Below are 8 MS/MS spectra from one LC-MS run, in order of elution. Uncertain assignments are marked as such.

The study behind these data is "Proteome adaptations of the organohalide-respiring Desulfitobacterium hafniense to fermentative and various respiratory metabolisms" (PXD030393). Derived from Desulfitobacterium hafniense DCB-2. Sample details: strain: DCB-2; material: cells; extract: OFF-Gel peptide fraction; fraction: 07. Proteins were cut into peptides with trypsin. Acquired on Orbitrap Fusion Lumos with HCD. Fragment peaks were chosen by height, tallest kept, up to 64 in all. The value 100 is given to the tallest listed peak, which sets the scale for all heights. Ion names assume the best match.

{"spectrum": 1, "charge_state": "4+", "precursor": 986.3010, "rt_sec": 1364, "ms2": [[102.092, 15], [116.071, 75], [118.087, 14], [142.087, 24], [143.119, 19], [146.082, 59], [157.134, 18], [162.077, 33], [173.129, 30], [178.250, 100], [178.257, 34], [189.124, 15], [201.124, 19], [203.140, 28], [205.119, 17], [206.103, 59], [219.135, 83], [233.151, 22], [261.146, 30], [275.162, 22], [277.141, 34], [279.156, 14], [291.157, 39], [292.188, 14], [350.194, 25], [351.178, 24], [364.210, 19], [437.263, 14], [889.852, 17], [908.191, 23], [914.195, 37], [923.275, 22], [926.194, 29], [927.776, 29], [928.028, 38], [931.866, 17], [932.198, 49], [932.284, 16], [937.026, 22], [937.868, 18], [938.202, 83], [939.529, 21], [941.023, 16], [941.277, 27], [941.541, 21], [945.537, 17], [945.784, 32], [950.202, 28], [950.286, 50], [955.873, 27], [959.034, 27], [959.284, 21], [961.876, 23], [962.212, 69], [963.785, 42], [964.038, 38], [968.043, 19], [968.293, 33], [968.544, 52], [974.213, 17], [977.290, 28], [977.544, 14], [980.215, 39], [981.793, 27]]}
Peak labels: nothing assigned
Proposed peptide: no reliable match

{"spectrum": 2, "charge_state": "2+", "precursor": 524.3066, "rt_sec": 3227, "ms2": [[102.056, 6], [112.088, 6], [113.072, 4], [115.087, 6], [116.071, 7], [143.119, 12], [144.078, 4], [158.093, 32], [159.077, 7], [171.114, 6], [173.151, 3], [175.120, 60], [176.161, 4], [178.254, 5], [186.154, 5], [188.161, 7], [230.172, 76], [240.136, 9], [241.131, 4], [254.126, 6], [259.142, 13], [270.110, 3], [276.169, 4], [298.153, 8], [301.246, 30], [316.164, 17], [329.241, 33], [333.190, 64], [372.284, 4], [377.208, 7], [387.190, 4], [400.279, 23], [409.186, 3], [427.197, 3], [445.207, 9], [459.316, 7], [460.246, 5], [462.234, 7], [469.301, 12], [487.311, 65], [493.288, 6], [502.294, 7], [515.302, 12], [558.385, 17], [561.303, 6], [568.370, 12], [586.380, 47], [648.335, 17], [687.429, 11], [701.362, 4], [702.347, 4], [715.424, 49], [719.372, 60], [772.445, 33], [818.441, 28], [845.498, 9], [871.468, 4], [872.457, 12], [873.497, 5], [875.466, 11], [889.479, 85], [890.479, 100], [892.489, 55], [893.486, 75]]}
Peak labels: nothing assigned
Proposed peptide: unassigned

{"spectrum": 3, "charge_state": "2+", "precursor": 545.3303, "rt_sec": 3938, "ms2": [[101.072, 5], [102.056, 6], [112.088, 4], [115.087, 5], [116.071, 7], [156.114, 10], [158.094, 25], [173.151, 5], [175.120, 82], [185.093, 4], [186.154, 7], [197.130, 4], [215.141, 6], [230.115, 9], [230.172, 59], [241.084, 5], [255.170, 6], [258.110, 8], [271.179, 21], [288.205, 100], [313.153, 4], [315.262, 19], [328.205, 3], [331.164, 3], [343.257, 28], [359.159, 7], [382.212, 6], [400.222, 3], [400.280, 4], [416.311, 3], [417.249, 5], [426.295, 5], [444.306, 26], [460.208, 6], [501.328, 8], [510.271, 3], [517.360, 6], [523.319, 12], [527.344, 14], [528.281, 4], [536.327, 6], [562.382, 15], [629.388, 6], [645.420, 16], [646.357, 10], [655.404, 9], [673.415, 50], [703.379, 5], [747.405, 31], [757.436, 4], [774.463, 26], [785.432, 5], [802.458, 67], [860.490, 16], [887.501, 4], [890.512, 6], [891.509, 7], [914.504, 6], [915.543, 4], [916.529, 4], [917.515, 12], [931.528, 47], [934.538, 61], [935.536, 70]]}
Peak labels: 175.120 is y1 +R, 288.205 is y2 +L, 417.249 is y3 +E, 646.357 is y5 +TQ, 747.405 is y6 +T, 343.257 is b1 +[TMT6plex]-L, 444.306 is b2 +T, 673.415 is b4 +TQ, 802.458 is b5 +E, 915.543 is b6 +L, 158.094 is y1-NH3, 271.179 is y2-NH3, 400.222 is y3-NH3, 528.281 is y4-NH3, 426.295 is b2-H2O, 527.344 is b3-H2O, 655.404 is b4-H2O, 785.432 is b5-NH3, 315.262 is a1, 416.311 is a2, 517.360 is a3, 645.420 is a4, 774.463 is a5, 536.327 is p-H2O++, 230.115 is int TQ, 258.110 is int QE, 313.153 is int TTQ-H2O, 331.164 is int TTQ, 359.159 is int TQE, 460.208 is int TTQE, 101.072 is imm Q, 102.056 is imm E, 112.088 is imm R-NH3, 230.172 is tag ion
Proposed peptide: [TMT6plex]-LTTQELR, 60%

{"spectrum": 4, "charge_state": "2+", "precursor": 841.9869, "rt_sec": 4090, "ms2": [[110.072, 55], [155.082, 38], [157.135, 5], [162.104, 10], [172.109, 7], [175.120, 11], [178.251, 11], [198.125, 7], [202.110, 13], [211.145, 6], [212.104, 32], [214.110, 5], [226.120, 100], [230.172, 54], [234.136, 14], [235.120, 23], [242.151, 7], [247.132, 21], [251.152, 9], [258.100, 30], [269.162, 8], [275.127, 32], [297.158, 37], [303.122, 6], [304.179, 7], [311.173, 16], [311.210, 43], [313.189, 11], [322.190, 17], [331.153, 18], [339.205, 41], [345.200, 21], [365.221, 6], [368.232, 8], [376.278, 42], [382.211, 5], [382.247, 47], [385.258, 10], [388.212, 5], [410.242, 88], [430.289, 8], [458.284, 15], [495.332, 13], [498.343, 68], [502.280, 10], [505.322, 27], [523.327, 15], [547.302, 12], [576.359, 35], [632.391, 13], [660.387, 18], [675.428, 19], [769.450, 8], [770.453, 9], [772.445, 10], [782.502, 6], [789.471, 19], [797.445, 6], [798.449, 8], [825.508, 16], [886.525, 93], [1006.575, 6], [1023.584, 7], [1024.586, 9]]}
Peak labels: nothing assigned
Proposed peptide: none found

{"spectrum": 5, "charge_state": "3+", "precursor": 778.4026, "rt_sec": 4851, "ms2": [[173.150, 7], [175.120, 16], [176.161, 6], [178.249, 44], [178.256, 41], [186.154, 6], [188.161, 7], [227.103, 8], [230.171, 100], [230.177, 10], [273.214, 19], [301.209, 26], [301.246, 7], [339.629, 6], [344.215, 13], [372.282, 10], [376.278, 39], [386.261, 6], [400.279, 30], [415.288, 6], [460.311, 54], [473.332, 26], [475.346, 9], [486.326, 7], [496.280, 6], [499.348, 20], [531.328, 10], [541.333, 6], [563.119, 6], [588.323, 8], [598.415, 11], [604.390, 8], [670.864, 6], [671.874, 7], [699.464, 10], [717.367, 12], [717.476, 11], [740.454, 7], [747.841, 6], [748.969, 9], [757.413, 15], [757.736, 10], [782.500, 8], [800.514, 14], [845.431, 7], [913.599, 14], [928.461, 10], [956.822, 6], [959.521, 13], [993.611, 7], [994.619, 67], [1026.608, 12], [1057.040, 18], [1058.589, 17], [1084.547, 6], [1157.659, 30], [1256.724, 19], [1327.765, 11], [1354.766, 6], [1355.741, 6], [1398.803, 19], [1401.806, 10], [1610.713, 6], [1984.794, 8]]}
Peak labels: nothing assigned
Proposed peptide: unidentified
Some peaks fit a peptide that may have been co-isolated: [TMT6plex]-AVVVTTPEVSAVR/2 at m/z 778.97, with 175.120 is y1, 400.279 is b2, 499.348 is b3, 531.328 is y5, 598.415 is b4, 699.464 is b5, 959.521 is y9, 1026.608 is b8, 1058.589 is y10, 1157.659 is y11, 1256.724 is y12

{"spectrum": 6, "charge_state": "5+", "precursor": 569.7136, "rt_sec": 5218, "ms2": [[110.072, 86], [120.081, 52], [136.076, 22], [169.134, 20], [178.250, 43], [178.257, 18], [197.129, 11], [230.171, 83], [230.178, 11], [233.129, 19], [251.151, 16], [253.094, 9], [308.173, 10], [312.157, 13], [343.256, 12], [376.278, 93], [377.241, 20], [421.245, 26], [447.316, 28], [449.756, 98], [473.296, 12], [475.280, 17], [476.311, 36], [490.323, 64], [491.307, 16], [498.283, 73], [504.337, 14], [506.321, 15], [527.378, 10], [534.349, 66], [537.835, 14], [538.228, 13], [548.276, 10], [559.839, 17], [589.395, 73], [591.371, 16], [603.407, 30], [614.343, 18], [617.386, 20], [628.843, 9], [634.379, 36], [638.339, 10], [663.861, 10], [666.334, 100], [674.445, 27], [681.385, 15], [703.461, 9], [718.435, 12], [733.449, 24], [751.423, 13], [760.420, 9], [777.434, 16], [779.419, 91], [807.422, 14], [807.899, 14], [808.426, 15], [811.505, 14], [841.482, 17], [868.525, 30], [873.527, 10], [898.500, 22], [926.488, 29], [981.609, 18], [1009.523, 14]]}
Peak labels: nothing assigned
Proposed peptide: no confident match

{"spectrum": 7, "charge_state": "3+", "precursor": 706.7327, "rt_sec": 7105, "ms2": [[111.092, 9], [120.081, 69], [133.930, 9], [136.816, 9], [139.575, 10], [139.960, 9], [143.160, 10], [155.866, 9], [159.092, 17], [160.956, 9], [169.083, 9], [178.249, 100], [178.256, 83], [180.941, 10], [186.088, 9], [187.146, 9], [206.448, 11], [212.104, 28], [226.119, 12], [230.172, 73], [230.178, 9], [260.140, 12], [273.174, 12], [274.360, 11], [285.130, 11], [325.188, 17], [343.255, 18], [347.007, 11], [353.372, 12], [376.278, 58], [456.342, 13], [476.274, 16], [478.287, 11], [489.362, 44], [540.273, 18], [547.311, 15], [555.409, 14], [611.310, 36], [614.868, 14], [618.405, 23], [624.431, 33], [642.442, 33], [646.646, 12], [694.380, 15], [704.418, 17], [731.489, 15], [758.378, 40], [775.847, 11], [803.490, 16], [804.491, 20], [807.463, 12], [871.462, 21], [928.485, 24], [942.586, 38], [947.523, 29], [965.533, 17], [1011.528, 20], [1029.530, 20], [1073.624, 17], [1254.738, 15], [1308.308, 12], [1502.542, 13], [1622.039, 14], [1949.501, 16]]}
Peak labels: 376.278 is y1 +K[TMT6plex], 489.362 is y2 +L, 618.405 is y3 +E, 731.489 is y4 +L, 942.586 is y6 +PN, 540.273 is b2 +[TMT6plex]-YM[Oxidation], 611.310 is b3 +A, 758.378 is b4 +F, 871.462 is b5 +I, 928.485 is b6 +G, 1029.530 is b7 +T, 476.274 is b2-CH4SO, 547.311 is b3-CH4SO, 694.380 is b4-CH4SO, 807.463 is b5-CH4SO, 965.533 is b7-CH4SO, 1011.528 is b7-H2O, 325.188 is int PNL, 120.081 is imm F, 230.172 is tag ion
Proposed peptide: [TMT6plex]-YM[Oxidation]AFIGTFPNLELK[TMT6plex], 99%

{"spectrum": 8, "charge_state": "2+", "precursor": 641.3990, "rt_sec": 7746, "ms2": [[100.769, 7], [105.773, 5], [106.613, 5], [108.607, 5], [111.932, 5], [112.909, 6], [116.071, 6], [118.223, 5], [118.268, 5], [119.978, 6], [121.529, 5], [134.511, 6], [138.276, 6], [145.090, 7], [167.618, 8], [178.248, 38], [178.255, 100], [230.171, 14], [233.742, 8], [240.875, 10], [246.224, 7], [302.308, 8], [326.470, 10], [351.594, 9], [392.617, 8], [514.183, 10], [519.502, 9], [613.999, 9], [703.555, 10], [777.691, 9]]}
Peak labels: nothing assigned
Proposed peptide: unidentified